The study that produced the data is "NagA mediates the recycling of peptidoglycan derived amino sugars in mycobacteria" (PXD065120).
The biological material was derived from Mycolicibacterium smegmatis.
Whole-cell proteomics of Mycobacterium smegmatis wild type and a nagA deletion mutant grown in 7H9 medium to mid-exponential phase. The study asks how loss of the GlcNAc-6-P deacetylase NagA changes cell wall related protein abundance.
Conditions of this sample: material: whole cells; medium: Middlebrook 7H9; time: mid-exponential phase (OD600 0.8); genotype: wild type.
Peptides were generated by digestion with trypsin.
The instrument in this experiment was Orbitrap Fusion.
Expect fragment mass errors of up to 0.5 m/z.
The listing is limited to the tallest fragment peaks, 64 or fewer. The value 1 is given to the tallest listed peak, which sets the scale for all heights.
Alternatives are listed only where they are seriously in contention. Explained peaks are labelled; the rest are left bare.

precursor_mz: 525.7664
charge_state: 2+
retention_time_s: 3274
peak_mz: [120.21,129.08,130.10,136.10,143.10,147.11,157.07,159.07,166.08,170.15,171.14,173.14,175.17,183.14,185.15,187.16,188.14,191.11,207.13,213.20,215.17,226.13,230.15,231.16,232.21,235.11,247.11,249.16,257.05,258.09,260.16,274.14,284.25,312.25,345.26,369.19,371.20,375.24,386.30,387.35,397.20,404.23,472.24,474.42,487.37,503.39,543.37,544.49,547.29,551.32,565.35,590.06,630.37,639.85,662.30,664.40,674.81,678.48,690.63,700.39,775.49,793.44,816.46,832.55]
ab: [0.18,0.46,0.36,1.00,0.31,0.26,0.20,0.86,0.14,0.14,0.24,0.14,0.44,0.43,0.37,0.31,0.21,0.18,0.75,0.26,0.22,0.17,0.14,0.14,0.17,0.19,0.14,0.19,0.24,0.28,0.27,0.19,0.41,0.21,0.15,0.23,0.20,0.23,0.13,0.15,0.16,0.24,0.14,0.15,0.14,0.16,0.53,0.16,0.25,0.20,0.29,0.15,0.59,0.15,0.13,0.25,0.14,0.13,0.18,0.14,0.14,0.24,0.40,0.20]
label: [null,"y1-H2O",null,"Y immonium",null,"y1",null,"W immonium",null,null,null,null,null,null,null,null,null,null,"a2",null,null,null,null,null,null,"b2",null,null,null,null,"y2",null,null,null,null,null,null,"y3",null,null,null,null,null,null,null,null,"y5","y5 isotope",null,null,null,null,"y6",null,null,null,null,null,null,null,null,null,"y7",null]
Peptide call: AYWSPADIK
Match probability: 99%
PTMs: none | Calculated monoisotopic mass: 1049.5182 Da | Precursor mass error: +0.0 ppm | Source protein: Steroid Delta-isomerase (MSMEI_5120, I7GF19) | Residues: 114-122